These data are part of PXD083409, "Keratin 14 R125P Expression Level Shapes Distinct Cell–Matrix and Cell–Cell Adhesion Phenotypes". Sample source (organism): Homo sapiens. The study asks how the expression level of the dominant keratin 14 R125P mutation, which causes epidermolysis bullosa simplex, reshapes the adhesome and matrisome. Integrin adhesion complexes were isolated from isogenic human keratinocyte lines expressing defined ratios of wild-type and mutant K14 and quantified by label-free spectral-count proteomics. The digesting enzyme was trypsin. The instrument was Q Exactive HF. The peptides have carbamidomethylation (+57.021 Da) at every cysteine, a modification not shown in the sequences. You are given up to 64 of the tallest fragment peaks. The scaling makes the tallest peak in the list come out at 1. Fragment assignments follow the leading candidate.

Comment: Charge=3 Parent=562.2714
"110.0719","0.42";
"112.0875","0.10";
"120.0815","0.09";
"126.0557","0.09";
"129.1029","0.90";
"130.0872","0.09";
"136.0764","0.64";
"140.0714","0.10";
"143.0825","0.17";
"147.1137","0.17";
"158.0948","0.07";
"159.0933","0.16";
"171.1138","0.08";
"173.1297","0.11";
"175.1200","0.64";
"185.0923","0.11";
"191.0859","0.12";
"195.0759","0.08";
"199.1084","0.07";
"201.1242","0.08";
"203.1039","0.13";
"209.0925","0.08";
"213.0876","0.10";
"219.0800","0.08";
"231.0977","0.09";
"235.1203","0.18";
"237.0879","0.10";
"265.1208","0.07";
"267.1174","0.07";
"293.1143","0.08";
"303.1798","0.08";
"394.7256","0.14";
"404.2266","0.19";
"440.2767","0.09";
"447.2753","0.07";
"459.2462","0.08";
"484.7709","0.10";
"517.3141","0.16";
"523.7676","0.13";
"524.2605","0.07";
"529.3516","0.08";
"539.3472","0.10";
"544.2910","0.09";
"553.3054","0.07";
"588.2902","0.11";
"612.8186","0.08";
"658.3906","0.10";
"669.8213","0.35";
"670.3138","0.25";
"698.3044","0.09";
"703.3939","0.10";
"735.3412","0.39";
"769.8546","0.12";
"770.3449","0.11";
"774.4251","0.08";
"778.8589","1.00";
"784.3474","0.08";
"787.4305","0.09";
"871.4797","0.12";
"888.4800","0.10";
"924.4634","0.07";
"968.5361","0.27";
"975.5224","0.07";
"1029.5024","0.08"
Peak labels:
y(1) 175.12
y(6)++ 394.73
y(7)++ 459.25
y(8)++ 523.77
y(9)++ 588.29
y(10)++ 669.82
y(11)++ 735.34
y(12)++ 778.86
y(1)-NH3 158.09
y(4)-NH3 544.29
y(8)-NH3 1029.50
y(12)-H2O++ 769.85
y(12)-NH3++ 770.34
b(2)-NH3 199.11
imm R-NH3 112.09
imm Y 136.08
Suggested sequence: KSMYEEEINETRR (almost certain, 99%)
Mods: none | Molecular formula: C69H113N21O26S | Monoisotopic mass: 1683.7886 Da | Error: +2.2 ppm | Matched intensity: 40% | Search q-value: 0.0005 | Protein's organism: Homo sapiens